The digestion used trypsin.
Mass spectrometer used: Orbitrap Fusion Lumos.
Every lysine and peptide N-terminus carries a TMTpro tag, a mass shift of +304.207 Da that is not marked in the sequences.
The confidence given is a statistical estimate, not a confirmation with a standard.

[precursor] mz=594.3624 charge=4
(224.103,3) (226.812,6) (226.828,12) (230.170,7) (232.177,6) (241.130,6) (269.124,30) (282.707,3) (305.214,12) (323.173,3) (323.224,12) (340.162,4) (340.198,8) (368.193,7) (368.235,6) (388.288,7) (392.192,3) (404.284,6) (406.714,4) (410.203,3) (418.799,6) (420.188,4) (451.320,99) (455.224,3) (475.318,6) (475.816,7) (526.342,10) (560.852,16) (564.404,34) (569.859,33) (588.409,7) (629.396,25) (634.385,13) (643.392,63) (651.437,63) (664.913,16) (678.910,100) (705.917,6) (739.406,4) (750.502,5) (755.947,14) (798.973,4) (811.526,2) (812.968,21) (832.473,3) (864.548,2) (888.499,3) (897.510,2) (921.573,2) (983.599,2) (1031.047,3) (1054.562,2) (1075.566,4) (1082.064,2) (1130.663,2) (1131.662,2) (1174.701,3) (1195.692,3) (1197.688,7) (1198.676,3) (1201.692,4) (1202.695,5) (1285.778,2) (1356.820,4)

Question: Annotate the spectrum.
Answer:
internal PGN	269.124
y2++	282.707
tag ion	305.214
internal APGN	340.162
internal PGNV	368.193
b1	404.284
b2++	418.799
y1	451.320
internal PGNVS	455.224
b3++	475.816
b4++	526.342
b5-H2O++	560.852
y2	564.404
b5++	569.859
b6-H2O++	634.385
b6++	643.392
y3	651.437
b7++	678.910
y4	750.502
b9++	755.947
b10++	812.968
y5	864.548
b12-NH3++	897.510
y6	921.573
b6	1285.778
b7	1356.820

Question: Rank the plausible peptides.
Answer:
1. VKNTSFAPGNVSIK | very strong, 99%

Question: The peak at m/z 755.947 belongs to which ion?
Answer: Peak m/z 755.947 -> b9++: the first 9 residues (VKNTSFAPG), charge 2+.

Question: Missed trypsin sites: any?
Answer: Yes, 1: after K2.

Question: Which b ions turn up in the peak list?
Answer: b1, b2, b3, b4, b5, b6, b7, b9 and b10.

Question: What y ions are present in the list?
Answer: y1, y2, y3, y4, y5 and y6.